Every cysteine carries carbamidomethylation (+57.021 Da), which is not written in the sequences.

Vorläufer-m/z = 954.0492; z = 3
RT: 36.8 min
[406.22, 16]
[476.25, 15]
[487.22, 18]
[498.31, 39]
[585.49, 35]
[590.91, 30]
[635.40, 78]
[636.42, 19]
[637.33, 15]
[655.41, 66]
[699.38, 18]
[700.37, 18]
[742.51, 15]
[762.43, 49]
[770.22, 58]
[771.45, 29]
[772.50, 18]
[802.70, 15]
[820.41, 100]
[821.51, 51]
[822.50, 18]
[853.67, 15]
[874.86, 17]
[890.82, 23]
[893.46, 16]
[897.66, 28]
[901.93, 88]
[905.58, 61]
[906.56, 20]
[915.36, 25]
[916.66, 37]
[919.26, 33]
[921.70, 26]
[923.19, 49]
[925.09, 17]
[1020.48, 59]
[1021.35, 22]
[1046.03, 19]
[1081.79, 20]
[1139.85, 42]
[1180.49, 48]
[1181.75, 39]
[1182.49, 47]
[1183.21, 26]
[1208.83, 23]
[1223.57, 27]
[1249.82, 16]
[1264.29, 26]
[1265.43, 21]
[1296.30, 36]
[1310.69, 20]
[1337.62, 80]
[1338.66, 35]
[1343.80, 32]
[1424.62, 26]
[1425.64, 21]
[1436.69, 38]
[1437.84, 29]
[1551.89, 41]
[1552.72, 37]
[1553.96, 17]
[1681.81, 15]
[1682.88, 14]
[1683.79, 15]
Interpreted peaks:
mz,ion
498.31,y3
585.49,b5
590.91,y9²⁺
635.40,y4
636.42,y4 isotope
655.41,y10²⁺
699.38,b6
762.43,y12²⁺
820.41,y6
821.51,y6 isotope
1020.48,y8
1021.35,y8 isotope
1046.03,y16²⁺
1081.79,y17²⁺
1180.49,y9
1337.62,b11
1343.80,b22²⁺
1424.62,y11
1425.64,y11 isotope
1436.69,b12
1437.84,b12 isotope
Peptide candidates:
1) ALREDNAYCEDVDECAEGQHYCR (0.99)
Elemental formula: C114H170N36O45S3
Monoisotopic mass: 2859.1283 Da
Error: -0.9 ppm
Share of listed intensity explained: 42%
Measured neutral mass: 2859.126 Da
Residues whose order the peaks leave open: A1-D5, Y8-D11, A16-E17, G18-Q19, Y21-C22

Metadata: Sample from Gallus gallus. Experimental condition: material: spermatozoa. The peptides come from proteins digested with trypsin. Mass spectrometer: LTQ Orbitrap Velos. Fragment tolerance: 0.5 m/z.